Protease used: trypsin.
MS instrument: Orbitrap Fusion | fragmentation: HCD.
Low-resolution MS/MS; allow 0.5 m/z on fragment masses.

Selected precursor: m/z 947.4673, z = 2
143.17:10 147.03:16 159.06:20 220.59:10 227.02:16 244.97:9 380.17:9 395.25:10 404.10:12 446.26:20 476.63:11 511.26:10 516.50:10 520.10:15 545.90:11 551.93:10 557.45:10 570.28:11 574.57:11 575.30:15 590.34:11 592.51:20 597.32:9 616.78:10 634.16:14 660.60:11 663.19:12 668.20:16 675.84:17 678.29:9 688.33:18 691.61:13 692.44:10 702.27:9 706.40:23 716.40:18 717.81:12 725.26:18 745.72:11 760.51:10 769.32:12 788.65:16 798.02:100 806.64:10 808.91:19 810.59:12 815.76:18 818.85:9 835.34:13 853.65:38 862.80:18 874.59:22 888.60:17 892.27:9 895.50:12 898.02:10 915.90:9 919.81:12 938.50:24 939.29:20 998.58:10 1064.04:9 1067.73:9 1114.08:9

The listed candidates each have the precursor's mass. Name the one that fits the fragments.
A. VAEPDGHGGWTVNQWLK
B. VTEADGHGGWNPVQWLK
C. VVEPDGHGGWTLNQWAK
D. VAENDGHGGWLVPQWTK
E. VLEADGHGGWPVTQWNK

(A)

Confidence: 99%
Peak identities: [(143.17, "a2"), (147.03, "y1"), (159.06, "imm(W)"), (446.26, "y3"), (678.29, "a7"), (688.33, "y5 or b7-H2O"), (706.40, "b7"), (798.02, "y14^2"), (853.65, "y15-H2O^2"), (888.60, "y7"), (898.02, "y16^2"), (938.50, "prec-H2O^2")]